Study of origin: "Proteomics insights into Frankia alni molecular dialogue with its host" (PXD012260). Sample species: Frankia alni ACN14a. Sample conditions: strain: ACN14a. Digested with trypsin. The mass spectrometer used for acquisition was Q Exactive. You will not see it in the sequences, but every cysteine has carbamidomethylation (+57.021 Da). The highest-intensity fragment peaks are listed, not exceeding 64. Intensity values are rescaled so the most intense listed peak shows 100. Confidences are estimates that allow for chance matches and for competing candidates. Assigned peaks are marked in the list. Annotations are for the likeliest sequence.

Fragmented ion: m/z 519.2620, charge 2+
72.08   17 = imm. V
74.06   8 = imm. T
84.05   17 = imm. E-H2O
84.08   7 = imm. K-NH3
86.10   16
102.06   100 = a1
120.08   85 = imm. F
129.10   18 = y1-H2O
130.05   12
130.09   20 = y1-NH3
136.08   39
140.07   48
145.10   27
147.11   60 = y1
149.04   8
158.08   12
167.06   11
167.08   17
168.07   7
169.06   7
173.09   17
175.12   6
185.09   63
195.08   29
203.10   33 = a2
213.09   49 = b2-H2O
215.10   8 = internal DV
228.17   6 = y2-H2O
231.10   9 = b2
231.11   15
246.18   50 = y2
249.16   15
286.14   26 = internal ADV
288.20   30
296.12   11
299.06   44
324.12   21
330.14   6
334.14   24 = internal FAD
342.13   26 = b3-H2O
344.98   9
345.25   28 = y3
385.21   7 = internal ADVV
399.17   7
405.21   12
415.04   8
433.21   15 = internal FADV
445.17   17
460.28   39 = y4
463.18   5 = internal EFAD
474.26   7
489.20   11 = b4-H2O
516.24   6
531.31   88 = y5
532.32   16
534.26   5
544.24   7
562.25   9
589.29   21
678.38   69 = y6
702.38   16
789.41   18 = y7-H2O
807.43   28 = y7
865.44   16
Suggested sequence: ETEFADVVK
Confidence in the match: confident, 99%
PTMs: none
Chemical formula: C46H72N10O17
Monoisotopic mass: 1036.5077 Da
Bonds covered: 7 of 8
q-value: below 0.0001